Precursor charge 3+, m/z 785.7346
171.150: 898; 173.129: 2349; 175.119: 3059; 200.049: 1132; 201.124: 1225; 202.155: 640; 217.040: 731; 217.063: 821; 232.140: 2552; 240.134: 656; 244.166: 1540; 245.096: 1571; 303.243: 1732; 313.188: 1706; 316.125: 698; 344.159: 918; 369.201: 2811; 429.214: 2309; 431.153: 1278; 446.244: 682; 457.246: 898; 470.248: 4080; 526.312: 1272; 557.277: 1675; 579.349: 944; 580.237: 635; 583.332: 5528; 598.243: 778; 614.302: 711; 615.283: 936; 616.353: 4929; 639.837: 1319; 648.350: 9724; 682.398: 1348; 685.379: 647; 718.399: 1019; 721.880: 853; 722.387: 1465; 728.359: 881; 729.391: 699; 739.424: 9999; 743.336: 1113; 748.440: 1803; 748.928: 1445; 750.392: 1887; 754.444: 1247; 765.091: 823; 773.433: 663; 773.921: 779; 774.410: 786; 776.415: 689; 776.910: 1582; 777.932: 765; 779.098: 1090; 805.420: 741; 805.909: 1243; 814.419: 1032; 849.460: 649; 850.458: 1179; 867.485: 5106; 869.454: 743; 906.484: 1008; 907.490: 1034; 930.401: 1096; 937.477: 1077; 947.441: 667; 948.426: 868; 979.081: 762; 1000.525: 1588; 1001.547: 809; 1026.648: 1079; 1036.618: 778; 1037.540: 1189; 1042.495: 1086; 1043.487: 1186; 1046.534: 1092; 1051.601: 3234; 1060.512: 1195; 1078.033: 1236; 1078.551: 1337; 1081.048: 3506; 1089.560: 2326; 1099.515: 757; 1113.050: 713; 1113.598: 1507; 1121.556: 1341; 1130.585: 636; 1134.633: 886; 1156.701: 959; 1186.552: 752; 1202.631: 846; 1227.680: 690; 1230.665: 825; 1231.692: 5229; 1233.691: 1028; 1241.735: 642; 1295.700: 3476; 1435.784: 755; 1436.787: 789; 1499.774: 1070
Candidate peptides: {"ISGGNDK[Propionyl]QGFPM[Oxidation]K[Propionyl]QGVLTHGR": "90%"}
Formula: C101H163N31O32S
Monoisotopic mass: 2354.1801 Da
Share of listed intensity explained: 65%
Backbone bonds with an ion: 17 of 20
Taxon: Homo sapiens
Measured neutral mass: 2354.182 Da
Order not shown by the fragments: G3-N5, P11-M12
Fragment matches:
a2	173.129
y1	175.119
b2	201.124
y2	232.140
b3-18	240.134
internal PM[Oxidation]	245.096
internal K[Propionyl]Q	313.188
internal SGGN	316.125
y3	369.201
b5	429.214
y4	470.248
y9^2	526.312
internal PM[Oxidation]K[Propionyl]Q	557.277
y5	583.332
internal PM[Oxidation]K[Propionyl]QG	614.302
y11-64^2	616.353
y11-17^2	639.837
y11^2	648.350
y6	682.398
y13-64^2	718.399
y12^2	721.880
y7-17	722.387
b7	728.359
y7	739.424
y13^2	750.392
y14-18^2	805.420
y14-17^2	805.909
y14^2	814.419
y8-18	849.460
y8-17	850.458
y8	867.485
y15^2	906.484
b10-18	1042.495
b10-17	1043.487
y9	1051.601
b10	1060.512
y19^2	1078.033
y20-64^2	1089.560
y20-17^2	1113.050
y20^2	1121.556
y10-64	1134.633
y11-64	1231.692
y11	1295.700
y13-64	1435.784
y13-64+i	1436.787
y13	1499.774

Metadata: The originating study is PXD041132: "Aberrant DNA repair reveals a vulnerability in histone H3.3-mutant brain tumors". Source species: Homo sapiens. The sample: strain: U2OS; material: cells (histone gel bands from total extract). The protease used was trypsin. Instrument = Q Exactive HF; fragmentation = HCD.